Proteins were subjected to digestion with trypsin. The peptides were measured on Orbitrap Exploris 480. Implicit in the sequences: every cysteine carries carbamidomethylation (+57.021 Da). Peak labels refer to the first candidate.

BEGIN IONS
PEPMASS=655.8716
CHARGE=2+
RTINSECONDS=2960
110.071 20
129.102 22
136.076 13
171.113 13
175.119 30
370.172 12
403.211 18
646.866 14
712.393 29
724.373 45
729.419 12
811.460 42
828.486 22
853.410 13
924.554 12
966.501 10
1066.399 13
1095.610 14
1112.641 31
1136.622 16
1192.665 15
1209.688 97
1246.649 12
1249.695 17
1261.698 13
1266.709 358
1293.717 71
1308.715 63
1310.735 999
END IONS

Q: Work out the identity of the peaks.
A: y1 175.119, y3 403.211, y6 729.419, y7 828.486, y10 1112.641, y11 1209.688, b4 370.172, b11 1136.622, y6-17 712.393, y7-17 811.460, y10-17 1095.610, y11-17 1192.665, a2 171.113, p-18(2+) 646.866, p 1310.735

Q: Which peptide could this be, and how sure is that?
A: TPGNIVAVRPMR, high, 99%

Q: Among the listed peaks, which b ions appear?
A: b4 and b11.